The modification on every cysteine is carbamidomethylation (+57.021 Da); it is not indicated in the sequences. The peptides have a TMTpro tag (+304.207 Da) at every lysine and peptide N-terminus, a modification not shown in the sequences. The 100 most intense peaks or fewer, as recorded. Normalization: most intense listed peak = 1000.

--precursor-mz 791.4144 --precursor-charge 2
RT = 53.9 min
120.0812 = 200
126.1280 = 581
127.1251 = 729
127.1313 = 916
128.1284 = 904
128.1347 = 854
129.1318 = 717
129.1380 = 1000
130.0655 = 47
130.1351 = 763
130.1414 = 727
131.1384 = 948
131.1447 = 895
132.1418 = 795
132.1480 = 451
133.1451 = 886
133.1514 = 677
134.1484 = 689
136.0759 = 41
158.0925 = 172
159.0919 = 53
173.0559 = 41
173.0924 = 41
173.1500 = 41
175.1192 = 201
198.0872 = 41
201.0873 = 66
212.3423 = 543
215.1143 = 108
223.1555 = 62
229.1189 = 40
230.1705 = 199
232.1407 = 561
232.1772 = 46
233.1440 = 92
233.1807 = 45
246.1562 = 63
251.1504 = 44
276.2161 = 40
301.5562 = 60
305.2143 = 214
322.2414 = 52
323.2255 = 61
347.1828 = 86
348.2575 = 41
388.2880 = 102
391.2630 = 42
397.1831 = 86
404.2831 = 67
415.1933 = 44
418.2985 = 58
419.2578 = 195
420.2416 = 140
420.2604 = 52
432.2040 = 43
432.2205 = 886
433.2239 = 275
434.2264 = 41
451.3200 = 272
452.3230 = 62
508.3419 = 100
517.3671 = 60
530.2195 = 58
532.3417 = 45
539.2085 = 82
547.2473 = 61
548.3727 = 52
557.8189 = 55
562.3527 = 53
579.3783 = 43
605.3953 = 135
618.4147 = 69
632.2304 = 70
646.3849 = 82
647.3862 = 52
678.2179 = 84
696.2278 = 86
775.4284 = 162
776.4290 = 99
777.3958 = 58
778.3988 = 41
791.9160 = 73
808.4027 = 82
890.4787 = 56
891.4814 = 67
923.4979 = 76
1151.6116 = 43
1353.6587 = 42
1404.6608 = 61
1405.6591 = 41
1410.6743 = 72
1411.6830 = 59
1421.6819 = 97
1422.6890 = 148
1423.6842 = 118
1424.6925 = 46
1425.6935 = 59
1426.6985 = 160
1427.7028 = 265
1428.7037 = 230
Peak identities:
175.1192 → y1 +R
232.1407 → y2 +G
432.2205 → y4 +AE
547.2473 → y5 +D
419.2578 → b1 +N
532.3417 → b2 +L
646.3849 → b3 +N
775.4284 → b4 +E
158.0925 → y1-NH3
215.1143 → y2-NH3
415.1933 → y4-NH3
530.2195 → y5-NH3
391.2630 → a1
120.0812 → immonium F
305.2143 → intact tag
126.1280 → reporter
127.1251 → reporter
127.1313 → reporter
128.1284 → reporter
128.1347 → reporter
129.1318 → reporter
129.1380 → reporter
130.1351 → reporter
130.1414 → reporter
131.1384 → reporter
131.1447 → reporter
132.1418 → reporter
132.1480 → reporter
133.1451 → reporter
133.1514 → reporter
134.1484 → reporter
233.1440 → y2 isotope
420.2604 → b1 isotope
433.2239 → y4 isotope
434.2264 → y4 2nd isotope
647.3862 → b3 isotope
776.4290 → b4 isotope
Leading candidate: NLNEFLDAEGR
Assignment confidence: firm, 99%
Could also be: none
Mods: only the fixed ones
Elemental formula: C62[13C]7H109N17[15N]2O23
Error: +1.5 ppm
Explained intensity: 75%
Bonds covered: 8 of 10
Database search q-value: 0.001
From protein: PNMA family member 8A (Pnma8a, A0ABK0LV36)
Protein's organism: Rattus norvegicus
Observed mass: 1580.814 Da
Residues the ladder does not order: F5-L6, A8-E9

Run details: Sampled organism(s): Rattus norvegicus. The sample: material: whole brain. The peptides come from proteins digested with trypsin. Measured on Orbitrap Fusion (HCD).